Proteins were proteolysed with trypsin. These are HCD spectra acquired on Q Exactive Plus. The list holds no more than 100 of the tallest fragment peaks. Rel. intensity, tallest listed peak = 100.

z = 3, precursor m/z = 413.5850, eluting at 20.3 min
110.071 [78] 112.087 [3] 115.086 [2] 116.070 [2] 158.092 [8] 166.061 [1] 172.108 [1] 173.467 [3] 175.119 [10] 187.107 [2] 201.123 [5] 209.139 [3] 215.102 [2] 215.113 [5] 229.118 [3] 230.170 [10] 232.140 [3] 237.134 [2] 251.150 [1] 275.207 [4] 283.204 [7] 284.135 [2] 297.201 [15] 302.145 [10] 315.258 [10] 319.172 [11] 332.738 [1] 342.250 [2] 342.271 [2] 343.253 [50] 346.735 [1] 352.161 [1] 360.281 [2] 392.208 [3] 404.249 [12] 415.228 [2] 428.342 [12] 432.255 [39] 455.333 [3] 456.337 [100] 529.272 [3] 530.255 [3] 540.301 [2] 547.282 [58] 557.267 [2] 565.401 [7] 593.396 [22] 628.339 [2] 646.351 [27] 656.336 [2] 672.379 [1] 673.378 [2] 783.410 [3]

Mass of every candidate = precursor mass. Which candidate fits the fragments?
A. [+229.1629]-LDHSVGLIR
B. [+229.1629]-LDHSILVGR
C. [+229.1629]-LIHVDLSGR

[+229.1629]-LIHVDLSGR, candidate C. Matched b and y ions per candidate: 2 for A, 3 for B and 14 for C.

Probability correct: 0.99
Identified fragments:
y1: 175.119
y2: 232.140
y3: 319.172
y4: 432.255
y5: 547.282
y6: 646.351
y7: 783.410
y7^2: 392.208
b1: 343.253
b2: 456.337
b3: 593.396
b3^2: 297.201
b4^2: 346.735
b5^2: 404.249
y1-NH3: 158.092
y2-NH3: 215.113
y3-NH3: 302.145
y4-NH3: 415.228
y5-H2O: 529.272
y5-NH3: 530.255
y6-H2O: 628.339
a1: 315.258
a2: 428.342
a3: 565.401
int. VD-CO: 187.107
int. LS: 201.123
int. HV-CO: 209.139
int. VD: 215.102
int. DL: 229.118
int. HV: 237.134
int. IH: 251.150
int. HVD: 352.161
immonium H: 110.071
immonium R-NH3: 112.087
whole tag: 230.170